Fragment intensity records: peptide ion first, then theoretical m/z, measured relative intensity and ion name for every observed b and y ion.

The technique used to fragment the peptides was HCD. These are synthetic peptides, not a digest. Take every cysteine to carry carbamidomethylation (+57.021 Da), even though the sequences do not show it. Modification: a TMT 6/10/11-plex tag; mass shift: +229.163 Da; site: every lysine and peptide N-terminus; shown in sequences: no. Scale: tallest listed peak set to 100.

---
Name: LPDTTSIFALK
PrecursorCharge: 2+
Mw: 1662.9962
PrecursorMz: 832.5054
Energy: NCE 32
data:
  343.254: 100  # b1
  376.276: 36  # y1
  440.307: 2  # b2
  489.360: 17  # y2
  555.334: 36  # b3
  560.397: 14  # y3
  656.382: 3  # b4
  661.382: 6  # y10 2+
  707.465: 24  # y4
  757.429: 5  # b5
  820.549: 7  # y5
  844.461: 6  # b6
  907.581: 9  # y6
  957.545: 8  # b7
  1008.629: 6  # y7
  1104.614: 7  # b8
  1109.677: 26  # y8
  1175.651: 10  # b9
  1224.704: 4  # y9
  1288.735: 10  # b10
  1321.756: 90  # y10

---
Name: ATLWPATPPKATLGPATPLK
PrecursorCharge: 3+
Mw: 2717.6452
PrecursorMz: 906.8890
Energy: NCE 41
data:
  301.207: 36  # b1
  376.276: 44  # y1
  402.255: 89  # b2
  489.360: 5  # y2
  515.339: 100  # b3
  586.413: 61  # y3
  687.460: 11  # y4
  701.418: 46  # b4
  758.497: 2  # y5
  761.463: 2  # b10 2+
  778.003: 2  # y11 2+
  798.471: 4  # b5
  826.529: 5  # y12 2+
  847.506: 2  # b12 2+
  855.550: 10  # y6
  869.508: 8  # b6
  875.056: 14  # y13 2+
  904.048: 1  # b13 2+
  912.572: 13  # y7
  925.579: 1  # y14 2+
  932.558: 2  # b14 2+
  970.556: 6  # b7
  1009.624: 3  # y16 2+
  1025.656: 3  # y8
  1126.703: 3  # y9
  1197.740: 2  # y10
  1592.956: 1  # b11

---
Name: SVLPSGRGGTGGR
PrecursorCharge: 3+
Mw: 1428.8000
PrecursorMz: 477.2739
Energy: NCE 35
data:
  175.119: 58  # y1
  289.162: 7  # y3
  317.202: 18  # b1
  330.680: 4  # y7 2+
  359.191: 6  # y8 2+
  390.210: 5  # y4
  402.707: 4  # y9 2+
  416.271: 68  # b2
  447.231: 11  # y5
  451.234: 24  # y10 2+
  463.785: 16  # b7 2+
  504.252: 47  # y6
  507.776: 17  # y11 2+
  529.355: 100  # b3
  557.310: 25  # y12 2+
  571.330: 8  # b10 2+
  599.841: 11  # b11 2+
  628.351: 33  # b12 2+
  713.440: 7  # b5
  770.461: 4  # b6
  901.460: 10  # y10

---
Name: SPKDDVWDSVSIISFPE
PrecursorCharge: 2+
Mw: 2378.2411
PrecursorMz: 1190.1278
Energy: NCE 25
data:
  245.113: 36  # y2
  317.202: 3  # b1
  392.182: 10  # y3
  479.214: 2  # y4
  592.298: 3  # y5
  701.374: 17  # b8 2+
  744.890: 2  # b9 2+
  794.425: 14  # b10 2+
  837.941: 20  # b11 2+
  886.540: 7  # b4
  894.483: 49  # b12 2+
  951.025: 100  # b13 2+
  994.541: 58  # b14 2+
  1001.567: 5  # b5
  1068.075: 56  # b15 2+
  1100.635: 2  # b6
  1116.601: 3  # b16 2+
  1401.741: 5  # b8

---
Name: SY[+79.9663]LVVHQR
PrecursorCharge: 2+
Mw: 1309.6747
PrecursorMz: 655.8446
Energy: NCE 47
data:
  175.119: 100  # y1
  303.178: 16  # y2
  317.202: 19  # b1
  440.236: 21  # y3
  539.305: 7  # y4
  560.232: 20  # b2
  638.373: 3  # y5
  673.316: 42  # b3
  751.457: 2  # y6
  772.384: 32  # b4
  871.453: 9  # b5

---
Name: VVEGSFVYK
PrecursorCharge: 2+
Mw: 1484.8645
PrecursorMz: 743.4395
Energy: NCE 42
data:
  329.239: 100  # b1
  376.276: 51  # y1
  428.307: 38  # b2
  539.339: 41  # y2
  557.350: 22  # b3
  614.371: 11  # b4
  638.407: 12  # y3
  701.403: 27  # b5
  785.476: 5  # y4
  848.472: 13  # b6
  872.508: 3  # y5
  929.529: 5  # y6
  947.540: 5  # b7
  1058.572: 2  # y7
  1110.603: 1  # b8
  1157.640: 2  # y8

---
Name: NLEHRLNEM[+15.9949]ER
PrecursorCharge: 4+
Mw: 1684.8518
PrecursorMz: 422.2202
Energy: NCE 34
data:
  175.119: 20  # y1
  293.838: 11  # b5 3+
  304.162: 19  # y2
  331.533: 2  # b6 3+
  344.213: 100  # b1
  362.203: 5  # b4 2+
  367.514: 8  # y8 3+
  369.547: 13  # b7 3+
  412.561: 11  # b8 3+
  440.254: 14  # b5 2+
  448.223: 1  # y10 3+
  451.197: 5  # y3
  457.297: 80  # b2
  461.573: 2  # b9 3+
  482.237: 12  # y7 2+
  496.796: 3  # b6 2+
  550.767: 43  # y8 2+
  553.817: 16  # b7 2+
  580.240: 3  # y4
  586.340: 20  # b3
  615.288: 6  # y9 2+
  618.338: 8  # b8 2+
  694.282: 1  # y5
  807.367: 1  # y6

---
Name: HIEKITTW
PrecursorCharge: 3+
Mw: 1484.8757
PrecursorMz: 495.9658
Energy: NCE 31
data:
  184.118: 3  # b1 2+
  205.097: 41  # y1
  305.182: 22  # b3 2+
  306.145: 27  # y2
  367.229: 37  # b1
  480.313: 9  # b2
  483.810: 100  # b4 2+
  540.352: 62  # b5 2+
  590.876: 56  # b6 2+
  609.356: 8  # b3
  641.400: 25  # b7 2+

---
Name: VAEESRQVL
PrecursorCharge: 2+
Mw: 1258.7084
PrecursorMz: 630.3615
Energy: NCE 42
data:
  132.102: 23  # y1
  231.170: 33  # y2
  329.239: 100  # b1
  359.229: 4  # y3
  400.276: 63  # b2
  451.251: 90  # b6 2+
  515.280: 21  # b7 2+
  529.318: 99  # b3
  564.814: 10  # b8 2+
  602.362: 74  # y5
  658.361: 96  # b4
  731.405: 22  # y6
  745.393: 33  # b5
  860.447: 14  # y7
  901.494: 8  # b6
  931.484: 40  # y8